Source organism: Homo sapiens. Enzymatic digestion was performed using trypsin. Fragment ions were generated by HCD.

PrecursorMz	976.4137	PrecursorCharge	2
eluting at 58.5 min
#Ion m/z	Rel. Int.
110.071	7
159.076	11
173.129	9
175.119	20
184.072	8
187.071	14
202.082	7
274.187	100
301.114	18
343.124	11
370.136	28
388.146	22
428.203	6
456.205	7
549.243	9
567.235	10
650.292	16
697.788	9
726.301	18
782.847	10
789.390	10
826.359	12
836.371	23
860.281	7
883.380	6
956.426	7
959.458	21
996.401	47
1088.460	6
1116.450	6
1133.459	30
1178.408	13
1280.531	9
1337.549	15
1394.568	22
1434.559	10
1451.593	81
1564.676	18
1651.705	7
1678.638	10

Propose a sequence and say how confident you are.
N[+0.9840]ANSLGGGFHC[+57.0215]WTC[+57.0215]DVR (prob. 99%)

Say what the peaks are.
175.119 y(1)+; 274.187 y(2)+; 549.243 y(4)+; 650.292 y(5)+; 836.371 y(6)+; 996.401 y(7)+; 1133.459 y(8)+; 567.235 y(8)++; 1280.531 y(9)+; 1337.549 y(10)+; 1394.568 y(11)+; 697.788 y(11)++; 1451.593 y(12)+; 726.301 y(12)++; 1564.676 y(13)+; 782.847 y(13)++; 1651.705 y(14)+; 826.359 y(14)++; 883.380 y(15)++; 187.071 b(2)+; 301.114 b(3)+; 388.146 b(4)+; 956.426 b(10)+; 1116.450 b(11)+; 1678.638 b(15)+; 1434.559 y(12)-NH3+; 370.136 b(4)-H2O+; 159.076 a(2)+; 1088.460 a(11)+; 184.072 internal NS-H2O; 202.082 internal NS; 110.071 Imm-H

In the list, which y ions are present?
y1, y2, y4, y5, y6, y7, y8, y9, y10, y11, y12, y13, y14 and y15.

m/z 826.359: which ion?
Assignment for m/z 826.359: y(14)++, i.e. the last 14 residues (SLGGGFHCWTCDVR), charge 2+.